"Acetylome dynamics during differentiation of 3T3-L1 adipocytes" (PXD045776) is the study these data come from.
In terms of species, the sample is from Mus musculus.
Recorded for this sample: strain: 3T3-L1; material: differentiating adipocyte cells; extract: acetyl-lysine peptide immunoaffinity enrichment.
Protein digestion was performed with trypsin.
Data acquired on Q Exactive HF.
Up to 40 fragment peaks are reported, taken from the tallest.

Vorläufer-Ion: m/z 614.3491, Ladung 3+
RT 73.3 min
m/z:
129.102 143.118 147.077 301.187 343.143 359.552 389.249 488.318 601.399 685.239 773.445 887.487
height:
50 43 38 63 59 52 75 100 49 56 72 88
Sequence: AKPNMIISVNGDLVTIR (probable)
Formula: C80H141N23O24S; Mass error: +0.8 ppm; Intensity explained: 59%; Protein's organism: Mus musculus; Precursor neutral mass: 1840.025 Da
Identified fragments: 343.143 = internal PNM, 389.249 = y(3), 488.318 = y(4), 601.399 = y(5), 773.445 = y(7), 887.487 = y(8)